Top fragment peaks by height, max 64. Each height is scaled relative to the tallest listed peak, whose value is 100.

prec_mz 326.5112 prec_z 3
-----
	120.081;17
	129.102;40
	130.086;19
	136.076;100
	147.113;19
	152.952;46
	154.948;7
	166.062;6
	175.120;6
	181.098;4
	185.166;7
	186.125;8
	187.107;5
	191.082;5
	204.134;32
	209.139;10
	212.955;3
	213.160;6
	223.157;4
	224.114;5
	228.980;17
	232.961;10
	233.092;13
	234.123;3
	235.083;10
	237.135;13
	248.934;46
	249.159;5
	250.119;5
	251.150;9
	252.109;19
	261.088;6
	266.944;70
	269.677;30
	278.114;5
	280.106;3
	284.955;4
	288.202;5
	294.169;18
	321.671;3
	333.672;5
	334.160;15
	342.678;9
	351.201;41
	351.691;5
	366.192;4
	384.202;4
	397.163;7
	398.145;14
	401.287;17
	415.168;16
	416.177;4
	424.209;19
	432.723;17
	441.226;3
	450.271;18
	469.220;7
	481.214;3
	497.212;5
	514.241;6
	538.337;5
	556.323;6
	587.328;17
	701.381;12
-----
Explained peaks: F immonium (120.081), y1-18 (129.102), y1-17 (130.086), Y immonium (136.076), y1 (147.113), y2-18 (186.125), y2-17 (187.107), y2 (204.134), a2 (249.159), y5(2+) (294.169), y6-17(2+) (342.678), y3 (351.201), internal HVF (384.202), y7-17(2+) (424.209), y7(2+) (432.723), internal HVFG (441.226), y4 (450.271), internal YNHV (514.241), y5 (587.328), y6 (701.381)
Best candidate: IYNHVFGK (prob. 99%)
Mods: none
Molecular formula: C47H68N12O11
Theoretical neutral mass: 976.5131 Da
Precursor error: -1.3 ppm
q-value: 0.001
Measured neutral mass: 976.512 Da
Stretches of unproven order: none

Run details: Sample conditions: organism: Metallosphaera javensis; material: whole cells; treatment: none (host monoculture). enzyme=trypsin. Instrument: Orbitrap Exploris 480 (fragmentation by HCD).